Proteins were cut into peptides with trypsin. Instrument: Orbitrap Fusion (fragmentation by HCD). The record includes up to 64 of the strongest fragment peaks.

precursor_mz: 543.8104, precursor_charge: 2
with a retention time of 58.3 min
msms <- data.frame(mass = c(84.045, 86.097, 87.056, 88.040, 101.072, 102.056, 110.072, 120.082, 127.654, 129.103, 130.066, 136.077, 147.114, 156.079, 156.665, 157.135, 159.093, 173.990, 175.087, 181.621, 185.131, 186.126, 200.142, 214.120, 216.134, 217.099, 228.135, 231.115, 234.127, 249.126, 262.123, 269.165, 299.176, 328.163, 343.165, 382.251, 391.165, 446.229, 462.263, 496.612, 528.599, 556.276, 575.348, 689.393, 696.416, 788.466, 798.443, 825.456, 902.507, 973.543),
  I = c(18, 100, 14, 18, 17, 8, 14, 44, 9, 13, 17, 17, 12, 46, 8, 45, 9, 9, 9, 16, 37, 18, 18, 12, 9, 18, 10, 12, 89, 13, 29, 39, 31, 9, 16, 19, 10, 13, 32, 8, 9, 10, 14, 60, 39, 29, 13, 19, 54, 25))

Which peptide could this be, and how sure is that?
1. LANVNIDLSK - confident

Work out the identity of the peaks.
- 86.097: immonium L/I
- 87.056: immonium N
- 88.040: immonium D
- 129.103: y1-H2O
- 147.114: y1
- 157.135: a2
- 185.131: b2
- 216.134: y2-H2O
- 299.176: b3
- 343.165: int. NID
- 462.263: y4
- 575.348: y5
- 689.393: y6
- 788.466: y7
- 902.507: y8
- 973.543: y9

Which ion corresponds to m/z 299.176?
Peak at m/z 299.176, assigned b3: the first 3 residues (LAN), charge 1+.

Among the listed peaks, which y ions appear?
y1, y4, y5, y6, y7, y8 and y9.